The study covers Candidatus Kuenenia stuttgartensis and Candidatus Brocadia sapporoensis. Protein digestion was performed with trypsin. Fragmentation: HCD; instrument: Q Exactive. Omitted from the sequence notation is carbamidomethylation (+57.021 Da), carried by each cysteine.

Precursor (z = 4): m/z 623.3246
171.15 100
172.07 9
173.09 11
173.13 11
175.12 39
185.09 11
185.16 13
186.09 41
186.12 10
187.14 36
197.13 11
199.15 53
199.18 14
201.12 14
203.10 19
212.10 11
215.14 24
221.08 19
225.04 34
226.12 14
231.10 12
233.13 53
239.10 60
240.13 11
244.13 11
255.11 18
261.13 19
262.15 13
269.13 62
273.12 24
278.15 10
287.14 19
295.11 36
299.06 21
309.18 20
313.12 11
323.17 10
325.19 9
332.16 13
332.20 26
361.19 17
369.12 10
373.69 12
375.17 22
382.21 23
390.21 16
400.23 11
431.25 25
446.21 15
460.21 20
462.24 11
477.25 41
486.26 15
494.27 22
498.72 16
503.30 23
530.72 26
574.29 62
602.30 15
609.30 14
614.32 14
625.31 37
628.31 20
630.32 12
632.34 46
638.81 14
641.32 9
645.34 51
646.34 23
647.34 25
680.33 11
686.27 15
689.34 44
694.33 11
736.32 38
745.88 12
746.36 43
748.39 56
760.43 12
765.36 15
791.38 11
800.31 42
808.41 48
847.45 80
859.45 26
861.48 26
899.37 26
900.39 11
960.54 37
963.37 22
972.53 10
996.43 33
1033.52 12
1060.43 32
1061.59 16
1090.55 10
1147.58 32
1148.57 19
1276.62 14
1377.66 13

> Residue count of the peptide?
Number of residues: 23.

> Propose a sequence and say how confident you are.
1. VVIDKENTTITEGGGDTKEIQSR (prob. 99%)

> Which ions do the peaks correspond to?
y1 = 175.12 | y2 = 262.15 | y3 = 390.21 | y4 = 503.30 | y5 = 632.34 | y6 = 760.43 | y7 = 861.48 | y7 2+ = 431.25 | y9 = 1033.52 | y10 = 1090.55 | y11 = 1147.58 | y11 2+ = 574.29 | y12 = 1276.62 | y12 2+ = 638.81 | y13 = 1377.66 | y13 2+ = 689.34 | y14 2+ = 745.88 | b2 = 199.15 | y5-H2O = 614.32 | y13-H2O 2+ = 680.33 | a2 = 171.15 | GGG internal = 172.07 | IDKE internal = 486.26
Probably mixed in: AKYNPAYPYNCTM[+15.9949]MK (3+), giving y2 = 278.15 | b4 = 477.25 | b6 = 645.34 | y5 = 686.27 | y6 = 800.31 | b7 = 808.41 | y7 = 963.37 | y8 = 1060.43